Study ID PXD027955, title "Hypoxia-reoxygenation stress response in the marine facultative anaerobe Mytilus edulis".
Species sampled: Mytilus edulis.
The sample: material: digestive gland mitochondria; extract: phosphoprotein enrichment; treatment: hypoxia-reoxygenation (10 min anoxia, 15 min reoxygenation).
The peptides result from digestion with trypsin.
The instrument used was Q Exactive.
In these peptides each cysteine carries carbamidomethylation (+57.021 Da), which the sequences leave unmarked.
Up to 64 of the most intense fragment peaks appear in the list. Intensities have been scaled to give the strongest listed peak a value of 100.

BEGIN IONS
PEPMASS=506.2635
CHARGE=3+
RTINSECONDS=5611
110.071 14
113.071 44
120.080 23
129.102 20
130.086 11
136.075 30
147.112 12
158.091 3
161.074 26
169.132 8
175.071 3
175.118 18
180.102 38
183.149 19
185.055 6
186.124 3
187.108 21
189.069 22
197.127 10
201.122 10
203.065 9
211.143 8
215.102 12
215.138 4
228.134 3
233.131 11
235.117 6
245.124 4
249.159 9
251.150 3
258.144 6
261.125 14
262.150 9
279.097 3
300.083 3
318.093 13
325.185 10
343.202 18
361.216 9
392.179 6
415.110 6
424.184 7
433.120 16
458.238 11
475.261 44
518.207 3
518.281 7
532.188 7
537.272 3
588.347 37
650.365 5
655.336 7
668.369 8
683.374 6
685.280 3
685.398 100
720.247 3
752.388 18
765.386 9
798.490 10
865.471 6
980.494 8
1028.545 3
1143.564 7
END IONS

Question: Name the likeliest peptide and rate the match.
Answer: LM[+15.9949]IYDLPHLEEK, near certain

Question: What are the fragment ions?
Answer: 110.07 -> imm. H, 129.10 -> y1-H2O, 130.09 -> y1-NH3, 136.08 -> imm. Y, 147.11 -> y1, 197.13 -> b2-CH4SO, 233.13 -> a2, 258.14 -> y2-H2O, 261.13 -> b2, 518.28 -> y4, 537.27 -> b4, 655.34 -> y5, 752.39 -> y6, 765.39 -> b6, 865.47 -> y7, 980.49 -> y8, 1143.56 -> y9

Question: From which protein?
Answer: ATPeF0S (MEDL_41064, A0A8S3T2F4), residues 196 to 207.

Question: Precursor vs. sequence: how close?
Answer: Theoretical m/z = 506.2620, thus error = +2.9 ppm.

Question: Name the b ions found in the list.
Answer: b2, b4 and b6.

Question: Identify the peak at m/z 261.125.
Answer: At m/z 261.125 the ion is b2, which denotes the first 2 residues (LM), charge 1+.